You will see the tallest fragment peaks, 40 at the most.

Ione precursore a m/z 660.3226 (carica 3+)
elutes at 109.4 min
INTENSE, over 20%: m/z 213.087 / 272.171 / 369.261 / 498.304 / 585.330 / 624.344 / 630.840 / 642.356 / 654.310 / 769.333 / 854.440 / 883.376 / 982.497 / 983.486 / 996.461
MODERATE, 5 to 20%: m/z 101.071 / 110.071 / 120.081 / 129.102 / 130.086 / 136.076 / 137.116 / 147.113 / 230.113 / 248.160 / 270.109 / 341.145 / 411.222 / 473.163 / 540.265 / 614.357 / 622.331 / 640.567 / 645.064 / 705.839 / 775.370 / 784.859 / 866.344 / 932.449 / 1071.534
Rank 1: RVIESGPDQLNDNEYTK at M+1
Reliability: 90%
Next best: none found
Mods: none | Molecular formula: C83H132N24O32 | Calculated monoisotopic mass: 1976.9439 Da | Intensity explained: 81% | Bond coverage: 13 of 16 | Protein's organism: Homo sapiens | Neutral mass: 1977.946 Da (M+1 peak) | Order not fixed by the main ion series: R1-I3, P7-D8
Fragment matches:
642.36,b6
883.38,y7
854.44,b8
982.50,b9
996.46,y8
213.09,internal-PD
498.30,b4
654.31,y5
585.33,b5
369.26,b3
769.33,y6
624.34,b6-H2O
411.22,y3
147.11,y1
614.36,a6
129.10,y1-H2O
775.37,b14-H2O^2
136.08,imm. Y
341.15,internal-PDQ
248.16,y2
101.07,imm. Q
866.34,y7-NH3
120.08,b2-NH3^2
540.27,y4
270.11,internal-GPD
473.16,internal-NDNE
130.09,y1-NH3

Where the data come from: Species: Homo sapiens. Conditions of this sample: strain: HCT116; material: cells; medium: SILAC RPMI 1640 with dialysed fetal bovine serum; method: triple SILAC, Q Exactive DDA Top12 proteome. Enzymatic digestion was performed using trypsin. Fragmentation technique: HCD.